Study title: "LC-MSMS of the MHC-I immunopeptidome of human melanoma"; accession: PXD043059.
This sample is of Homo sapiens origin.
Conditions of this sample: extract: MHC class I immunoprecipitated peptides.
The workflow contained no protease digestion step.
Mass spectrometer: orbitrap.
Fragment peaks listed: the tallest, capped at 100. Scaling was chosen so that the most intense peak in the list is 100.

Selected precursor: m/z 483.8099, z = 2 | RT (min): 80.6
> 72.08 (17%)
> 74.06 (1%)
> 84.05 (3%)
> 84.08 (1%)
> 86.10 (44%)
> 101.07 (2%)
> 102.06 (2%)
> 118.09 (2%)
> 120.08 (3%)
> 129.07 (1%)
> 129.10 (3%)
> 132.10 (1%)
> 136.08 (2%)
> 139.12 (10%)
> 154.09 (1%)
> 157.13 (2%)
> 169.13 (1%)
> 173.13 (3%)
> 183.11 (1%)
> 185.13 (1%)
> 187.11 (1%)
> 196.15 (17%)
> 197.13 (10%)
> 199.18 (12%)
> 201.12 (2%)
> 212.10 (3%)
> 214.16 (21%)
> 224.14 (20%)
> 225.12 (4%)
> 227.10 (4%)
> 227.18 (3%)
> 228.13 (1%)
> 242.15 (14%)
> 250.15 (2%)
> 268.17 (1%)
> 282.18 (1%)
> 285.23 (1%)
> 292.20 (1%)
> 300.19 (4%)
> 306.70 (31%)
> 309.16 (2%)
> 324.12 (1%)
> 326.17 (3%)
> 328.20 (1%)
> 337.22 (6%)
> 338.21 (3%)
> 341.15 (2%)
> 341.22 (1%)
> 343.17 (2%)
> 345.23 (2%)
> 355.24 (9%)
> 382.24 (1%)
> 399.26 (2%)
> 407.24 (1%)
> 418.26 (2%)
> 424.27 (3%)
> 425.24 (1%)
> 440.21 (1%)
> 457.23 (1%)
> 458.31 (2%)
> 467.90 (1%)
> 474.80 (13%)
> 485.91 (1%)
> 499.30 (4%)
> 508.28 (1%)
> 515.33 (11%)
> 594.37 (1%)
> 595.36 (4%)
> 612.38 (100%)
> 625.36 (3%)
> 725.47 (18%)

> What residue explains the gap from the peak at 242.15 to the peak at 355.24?
Delta = 113.09; match: leucine or isoleucine (L/I) (residue mass 113.08).

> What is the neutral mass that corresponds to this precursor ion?
By the relation M = (m/z − 1.00728) × 2, M is 965.605 Da.

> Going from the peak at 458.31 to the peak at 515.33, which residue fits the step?
For a gap of 57.02, the match is glycine (G), with residue mass 57.02.

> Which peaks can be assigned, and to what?
immonium Q-NH3 = 84.05, immonium L/I = 86.10, a1 = 101.07, y1 = 132.10, int. LL-CO = 199.18, a2 = 214.16, b2-H2O = 224.14, b2-NH3 = 225.12, int. LL = 227.18, b2 = 242.15, int. LPG = 268.17, y6²⁺ = 306.70, y3-NH3 = 328.20, b3-H2O = 337.22, b3-NH3 = 338.21, y3 = 345.23, b3 = 355.24, b8²⁺ = 418.26, int. PGIR = 424.27, y4 = 458.31, prec-H2O²⁺ = 474.80, y5 = 515.33, y6-NH3 = 595.36, y6 = 612.38, y7 = 725.47

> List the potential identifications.
QLLPGIRGI - 99%

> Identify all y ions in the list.
y1, y3, y4, y5, y6 and y7.

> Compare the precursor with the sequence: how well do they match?
Calculated m/z 483.8084 implies an error of +3.1 ppm.

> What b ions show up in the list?
b2, b3 and b8.

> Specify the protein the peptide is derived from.
Adenosylhomocysteinase (AHCY, P23526), residues 145 to 153.